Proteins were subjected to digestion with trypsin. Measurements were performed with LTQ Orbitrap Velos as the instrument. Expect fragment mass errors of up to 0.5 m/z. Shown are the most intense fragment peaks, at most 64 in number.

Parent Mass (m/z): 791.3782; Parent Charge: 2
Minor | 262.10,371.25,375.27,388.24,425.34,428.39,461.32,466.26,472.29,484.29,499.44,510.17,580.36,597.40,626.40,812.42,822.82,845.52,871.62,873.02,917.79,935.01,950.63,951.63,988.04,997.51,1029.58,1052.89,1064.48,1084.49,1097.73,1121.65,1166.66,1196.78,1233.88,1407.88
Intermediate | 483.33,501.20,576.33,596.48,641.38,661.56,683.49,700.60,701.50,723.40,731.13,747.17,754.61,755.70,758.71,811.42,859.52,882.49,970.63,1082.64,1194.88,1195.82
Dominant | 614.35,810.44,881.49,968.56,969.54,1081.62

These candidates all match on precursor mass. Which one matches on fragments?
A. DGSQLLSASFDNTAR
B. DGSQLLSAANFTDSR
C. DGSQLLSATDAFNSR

A
Matched b and y ions per candidate: 18 for A, 14 for B and 16 for C.

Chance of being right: 99%
Matched peaks: 371.25 is b4-NH3 | 388.24 is b4 | 461.32 is y4 | 483.33 is b5-H2O | 501.20 is b5 | 576.33 is y5 | 596.48 is b6-H2O | 614.35 is b6 | 683.49 is b7-H2O | 701.50 is b7 | 723.40 is y6 | 810.44 is y7 | 811.42 is y7 isotope | 859.52 is b9 | 881.49 is y8 | 882.49 is y8 isotope | 968.56 is y9 | 969.54 is y9 isotope | 1064.48 is y10-NH3 | 1081.62 is y10 | 1082.64 is y10 isotope | 1121.65 is b11 | 1407.88 is b14